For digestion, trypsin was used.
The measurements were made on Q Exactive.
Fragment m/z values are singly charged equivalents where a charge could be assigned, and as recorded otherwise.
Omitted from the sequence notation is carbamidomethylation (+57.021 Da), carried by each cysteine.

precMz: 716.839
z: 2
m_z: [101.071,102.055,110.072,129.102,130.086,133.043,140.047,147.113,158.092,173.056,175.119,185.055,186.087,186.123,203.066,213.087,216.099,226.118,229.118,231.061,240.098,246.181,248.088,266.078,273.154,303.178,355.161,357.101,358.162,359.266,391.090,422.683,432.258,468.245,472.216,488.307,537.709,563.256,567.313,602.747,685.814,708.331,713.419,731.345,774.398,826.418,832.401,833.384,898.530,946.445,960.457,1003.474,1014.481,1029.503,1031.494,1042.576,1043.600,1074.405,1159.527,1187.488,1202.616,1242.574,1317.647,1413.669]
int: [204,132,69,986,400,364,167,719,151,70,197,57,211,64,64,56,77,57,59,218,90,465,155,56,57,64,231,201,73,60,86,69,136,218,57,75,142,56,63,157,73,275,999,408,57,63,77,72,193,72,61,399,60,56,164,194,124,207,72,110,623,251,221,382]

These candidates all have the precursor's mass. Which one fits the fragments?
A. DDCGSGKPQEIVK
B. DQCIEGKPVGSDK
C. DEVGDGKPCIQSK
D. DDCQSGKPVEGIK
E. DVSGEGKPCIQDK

Chosen: A (DDCGSGKPQEIVK). The b and y ions that match come to 14 for A, 2 for B, 2 for C, 6 for D and 2 for E.

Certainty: 0.99
Peak identities:
imm. Q 101.071
imm. E 102.055
y1-H2O 129.102
y1-NH3 130.086
imm. C(cam) 133.043
y1 147.113
int(GK) 186.123
a2 203.066
int(PQ) 226.118
b2 231.061
y2 246.181
int(SGK) 273.154
int(PQE) 355.161
y3 359.266
b3 391.090
int(PQEI) 468.245
y4 488.307
b10 2+ 537.709
int(PQEIV) 567.313
parent-NH3 2+ 708.331
y6 713.419
y8 898.530
y10 1042.576
b10 1074.405
b11 1187.488
y11 1202.616
y12 1317.647